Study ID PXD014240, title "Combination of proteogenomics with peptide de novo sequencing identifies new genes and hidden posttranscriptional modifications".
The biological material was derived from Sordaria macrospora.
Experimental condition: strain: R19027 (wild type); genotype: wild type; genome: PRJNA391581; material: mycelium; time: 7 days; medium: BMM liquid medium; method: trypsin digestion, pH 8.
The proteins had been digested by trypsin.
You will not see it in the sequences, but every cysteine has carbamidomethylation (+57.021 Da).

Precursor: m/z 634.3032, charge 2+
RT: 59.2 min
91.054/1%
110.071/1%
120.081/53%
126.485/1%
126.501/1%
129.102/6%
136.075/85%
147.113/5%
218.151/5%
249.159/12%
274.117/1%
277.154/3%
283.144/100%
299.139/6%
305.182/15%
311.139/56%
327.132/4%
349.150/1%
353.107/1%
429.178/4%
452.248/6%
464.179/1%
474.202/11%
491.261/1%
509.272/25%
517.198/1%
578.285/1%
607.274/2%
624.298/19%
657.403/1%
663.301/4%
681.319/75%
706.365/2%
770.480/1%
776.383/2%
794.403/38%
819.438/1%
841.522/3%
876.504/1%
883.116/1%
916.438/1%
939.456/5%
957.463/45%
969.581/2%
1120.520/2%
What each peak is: immonium F (120.081); y1-H2O (129.102); immonium Y (136.075); y1 (147.113); y2 (218.151); YL-CO internal (249.159); YL internal (277.154); a2 (283.144); YY-CO internal (299.139); y3 (305.182); b2 (311.139); YY internal (327.132); y4 (452.248); b3 (474.202); y5-H2O (491.261); y5 (509.272); y6-NH3 (607.274); y6 (624.298); y7 (681.319); y8 (794.403); y9-H2O (939.456); y9 (957.463); y10 (1120.520)
Candidate peptides:
  FYYLGN[Deamidated]GFSAK (almost certain)
Modifications: deamidation on N6
Formula: C62H82N12O17
Calculated monoisotopic mass: 1266.5921 Da
Bond coverage: 10 of 10
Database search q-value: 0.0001
Protein: Uncharacterized protein (SMACR_00232, A0A8S9A805)
Protein positions: 566-576
Species: Sordaria macrospora
Measured neutral mass: 1266.592 Da